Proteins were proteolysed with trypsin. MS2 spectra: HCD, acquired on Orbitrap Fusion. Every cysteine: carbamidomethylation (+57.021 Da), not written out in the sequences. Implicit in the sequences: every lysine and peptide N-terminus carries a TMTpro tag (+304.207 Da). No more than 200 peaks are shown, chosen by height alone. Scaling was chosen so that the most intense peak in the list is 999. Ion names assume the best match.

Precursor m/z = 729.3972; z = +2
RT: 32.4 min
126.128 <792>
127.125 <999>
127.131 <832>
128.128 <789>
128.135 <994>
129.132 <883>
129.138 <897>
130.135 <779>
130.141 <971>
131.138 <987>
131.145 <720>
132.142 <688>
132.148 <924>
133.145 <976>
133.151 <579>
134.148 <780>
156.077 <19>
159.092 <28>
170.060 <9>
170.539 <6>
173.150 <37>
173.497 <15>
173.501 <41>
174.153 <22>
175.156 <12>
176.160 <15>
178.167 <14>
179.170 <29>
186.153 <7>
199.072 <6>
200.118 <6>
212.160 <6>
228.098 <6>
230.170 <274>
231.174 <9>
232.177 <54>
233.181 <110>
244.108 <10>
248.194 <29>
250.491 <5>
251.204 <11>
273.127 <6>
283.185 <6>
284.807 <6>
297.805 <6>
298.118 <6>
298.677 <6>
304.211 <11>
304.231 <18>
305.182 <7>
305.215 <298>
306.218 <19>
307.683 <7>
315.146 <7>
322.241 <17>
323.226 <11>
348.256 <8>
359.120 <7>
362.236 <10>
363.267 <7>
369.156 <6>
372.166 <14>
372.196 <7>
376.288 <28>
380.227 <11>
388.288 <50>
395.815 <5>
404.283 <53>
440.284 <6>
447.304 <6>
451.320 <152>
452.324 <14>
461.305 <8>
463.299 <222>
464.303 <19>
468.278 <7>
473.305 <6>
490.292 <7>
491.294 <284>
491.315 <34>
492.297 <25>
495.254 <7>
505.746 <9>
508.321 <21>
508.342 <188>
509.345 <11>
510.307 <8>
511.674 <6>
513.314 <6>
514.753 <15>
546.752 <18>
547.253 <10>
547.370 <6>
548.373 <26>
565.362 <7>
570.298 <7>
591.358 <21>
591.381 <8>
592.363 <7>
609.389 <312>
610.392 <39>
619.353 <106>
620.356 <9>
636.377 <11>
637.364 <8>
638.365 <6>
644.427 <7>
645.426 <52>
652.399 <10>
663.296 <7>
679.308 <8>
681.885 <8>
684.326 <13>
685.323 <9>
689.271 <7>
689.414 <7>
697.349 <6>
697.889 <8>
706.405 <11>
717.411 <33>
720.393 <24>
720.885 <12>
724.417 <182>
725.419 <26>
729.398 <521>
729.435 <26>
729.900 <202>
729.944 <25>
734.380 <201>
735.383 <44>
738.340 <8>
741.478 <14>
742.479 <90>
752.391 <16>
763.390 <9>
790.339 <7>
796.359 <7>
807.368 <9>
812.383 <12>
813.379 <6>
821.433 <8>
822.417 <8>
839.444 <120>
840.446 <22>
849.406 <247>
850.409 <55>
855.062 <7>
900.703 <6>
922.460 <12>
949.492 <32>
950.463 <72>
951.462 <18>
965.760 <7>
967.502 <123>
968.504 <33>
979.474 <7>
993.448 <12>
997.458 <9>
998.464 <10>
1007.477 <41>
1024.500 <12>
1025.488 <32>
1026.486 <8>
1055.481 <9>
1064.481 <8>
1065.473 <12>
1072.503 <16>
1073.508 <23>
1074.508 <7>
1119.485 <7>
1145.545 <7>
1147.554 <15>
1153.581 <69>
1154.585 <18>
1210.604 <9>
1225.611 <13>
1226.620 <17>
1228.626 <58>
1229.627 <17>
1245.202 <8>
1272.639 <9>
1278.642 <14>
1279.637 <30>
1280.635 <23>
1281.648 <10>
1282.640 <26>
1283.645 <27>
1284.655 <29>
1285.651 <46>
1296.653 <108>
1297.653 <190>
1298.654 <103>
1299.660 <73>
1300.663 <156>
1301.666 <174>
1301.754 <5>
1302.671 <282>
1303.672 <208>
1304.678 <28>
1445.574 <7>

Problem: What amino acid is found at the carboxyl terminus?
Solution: Lysine [K].

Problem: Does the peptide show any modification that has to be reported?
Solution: No modifications to list.

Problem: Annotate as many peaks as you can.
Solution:
mz,ion
451.320,y1+
508.342,y2+
609.389,y3+
724.417,y4+
839.444,y5+
967.502,y6+
491.294,b1+
619.353,b2+
734.380,b3+
849.406,b4+
950.463,b5+
1007.477,b6+
491.315,y2-NH3+
591.381,y3-H2O+
706.405,y4-H2O+
821.433,y5-H2O+
822.417,y5-NH3+
949.492,y6-H2O+
463.299,a1+
591.358,a2+
922.460,a5+
720.393,p-H2O++
720.885,p-NH3++
729.398,p++
359.120,internal QDD
159.092,immonium W
305.215,intact tag
126.128,tag reporter
127.125,tag reporter
127.131,tag reporter
128.128,tag reporter
128.135,tag reporter
129.132,tag reporter
129.138,tag reporter
130.135,tag reporter
130.141,tag reporter
131.138,tag reporter
131.145,tag reporter
132.142,tag reporter
132.148,tag reporter
133.145,tag reporter
133.151,tag reporter
134.148,tag reporter
306.218,intact tag 13C
452.324,y1+ 13C
464.303,a1+ 13C
492.297,b1+ 13C
509.345,y2+ 13C
592.363,a2+ 13C
610.392,y3+ 13C
620.356,b2+ 13C
725.419,y4+ 13C
729.900,p++ 13C
735.383,b3+ 13C
840.446,y5+ 13C
850.409,b4+ 13C
951.462,b5+ 13C
968.504,y6+ 13C

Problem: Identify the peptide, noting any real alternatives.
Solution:
1. WQDDTGK (0.99)

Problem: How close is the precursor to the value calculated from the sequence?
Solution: Since the calculated m/z is 729.3976, the error works out to -0.6 ppm.

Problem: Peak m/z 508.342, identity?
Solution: The peak at m/z 508.342 belongs to y2+, i.e. the last 2 residues (GK), charge 1+.

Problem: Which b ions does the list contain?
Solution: b1, b2, b3, b4, b5 and b6.